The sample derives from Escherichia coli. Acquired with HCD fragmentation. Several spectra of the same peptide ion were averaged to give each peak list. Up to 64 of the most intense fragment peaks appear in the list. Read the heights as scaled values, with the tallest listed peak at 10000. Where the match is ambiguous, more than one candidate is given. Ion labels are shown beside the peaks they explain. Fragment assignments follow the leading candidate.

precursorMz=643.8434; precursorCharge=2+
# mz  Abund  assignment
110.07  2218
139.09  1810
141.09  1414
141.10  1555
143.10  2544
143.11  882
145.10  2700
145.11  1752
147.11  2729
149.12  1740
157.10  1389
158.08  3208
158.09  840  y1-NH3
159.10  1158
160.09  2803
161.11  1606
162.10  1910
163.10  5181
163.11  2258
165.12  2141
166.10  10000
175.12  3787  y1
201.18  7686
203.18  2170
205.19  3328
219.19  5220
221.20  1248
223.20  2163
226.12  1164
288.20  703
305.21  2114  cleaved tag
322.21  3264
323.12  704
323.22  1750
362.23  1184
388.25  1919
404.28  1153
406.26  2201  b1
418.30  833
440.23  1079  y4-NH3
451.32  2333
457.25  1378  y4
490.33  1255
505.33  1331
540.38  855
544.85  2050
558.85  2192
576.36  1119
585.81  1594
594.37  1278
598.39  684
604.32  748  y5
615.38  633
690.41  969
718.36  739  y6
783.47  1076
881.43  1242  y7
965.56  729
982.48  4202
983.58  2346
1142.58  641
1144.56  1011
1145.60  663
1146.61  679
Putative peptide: (itraq8)-TYNFPQGR 90%
PTMs: an iTRAQ 8-plex tag on the N-terminus
Bonds covered: 5 of 7
Source protein: Peptide chain release factor RF1 (prfA, P0A7I0)